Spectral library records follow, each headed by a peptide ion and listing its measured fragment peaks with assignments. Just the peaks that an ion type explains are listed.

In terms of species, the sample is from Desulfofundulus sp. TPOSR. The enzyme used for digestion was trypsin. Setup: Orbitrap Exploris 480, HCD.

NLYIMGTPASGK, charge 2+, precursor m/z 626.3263
129.10|0.25 (y1-18)
136.08|0.53 (immonium Y)
187.11|0.49 (y2-17)
199.11|0.19 (internal TP)
200.14|1.00 (a2)
228.13|0.51 (b2)
249.16|0.19 (internal LY-28)
256.13|0.04 (internal GTP)
277.16|0.12 (internal LY)
291.17|0.11 (y3)
363.20|0.04 (a3)
373.19|0.06 (b3-18)
374.18|0.05 (b3-17)
391.20|0.74 (b3)
441.24|0.06 (y5-18)
459.26|0.72 (y5)
504.28|0.05 (b4)
560.31|0.09 (y6)
599.32|0.08 (y7-18)
617.33|0.52 (y7)
730.36|0.09 (y8-18)
748.37|0.90 (y8)
843.44|0.07 (y9-18)
861.45|0.63 (y9)
1006.50|0.07 (y10-18)
1024.52|0.56 (y10)
Match probability: 0.99

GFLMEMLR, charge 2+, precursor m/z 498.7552
120.08|0.23 (immonium F)
175.12|0.13 (y1)
177.10|0.59 (a2)
205.10|0.23 (b2)
217.14|0.12 (internal LM-28)
245.13|0.03 (internal LM)
261.09|0.04 (internal ME)
318.18|0.10 (b3)
374.17|0.04 (internal LME)
392.13|0.03 (internal MEM)
402.22|0.03 (y3-17)
419.24|0.15 (y3)
489.75|0.04 (precursor-18^2)
530.28|0.02 (y4-18)
548.29|0.48 (y4)
679.33|1.00 (y5)
792.41|0.57 (y6)
Match probability: 0.99